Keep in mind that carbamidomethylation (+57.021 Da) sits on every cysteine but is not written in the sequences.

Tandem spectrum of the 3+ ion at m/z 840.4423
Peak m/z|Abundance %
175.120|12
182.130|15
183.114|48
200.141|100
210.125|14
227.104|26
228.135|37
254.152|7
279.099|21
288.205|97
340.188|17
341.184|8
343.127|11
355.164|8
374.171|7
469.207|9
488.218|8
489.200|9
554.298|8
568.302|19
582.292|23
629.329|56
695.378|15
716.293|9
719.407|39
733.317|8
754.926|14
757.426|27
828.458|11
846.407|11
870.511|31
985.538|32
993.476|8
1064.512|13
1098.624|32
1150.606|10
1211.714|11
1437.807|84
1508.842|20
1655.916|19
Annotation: y1 +R (175.120), y2 +L (288.205), y5 +PED (629.329), y6 +K (757.426), y7 +I (870.511), y8 +D (985.538), y9 +L (1098.624), y10 +I (1211.714), y12 +PE (1437.807), y12++ (719.407), y13 +A (1508.842), y13++ (754.926), y14 +F (1655.916), y14++ (828.458), b2 +QV (228.135), b2-H2O (210.125), b3-NH3 (374.171), b4-H2O (488.218), b4-NH3 (489.200), b7-H2O (733.317), b8-H2O (846.407), b9-H2O (993.476), b10-H2O (1064.512), a2 (200.141), int(PE) (227.104), int(YD) (279.099), int(PEI) (340.188), int(PEILD) (568.302)
Sequence: QVYDSGTIFAPEILDIKPEDLR
Estimated confidence: 0.99
Molecular formula: C114H179N27O37
Error: +3.8 ppm
Intensity explained: 82%
Bonds covered: 12 of 21
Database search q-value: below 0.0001
Neutral mass: 2518.305 Da
Residues whose order the peaks leave open: Q1-V2, Y3-I8, P11-E12, P18-D20

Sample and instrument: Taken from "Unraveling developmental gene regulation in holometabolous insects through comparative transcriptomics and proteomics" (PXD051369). The sample material stems from Bombyx mori. The sample: material: whole animal; time: egg, freshly laid (white); stage: egg. The sample was digested using trypsin. Mass spectrometer: Orbitrap Exploris 480. Fragmentation method: HCD.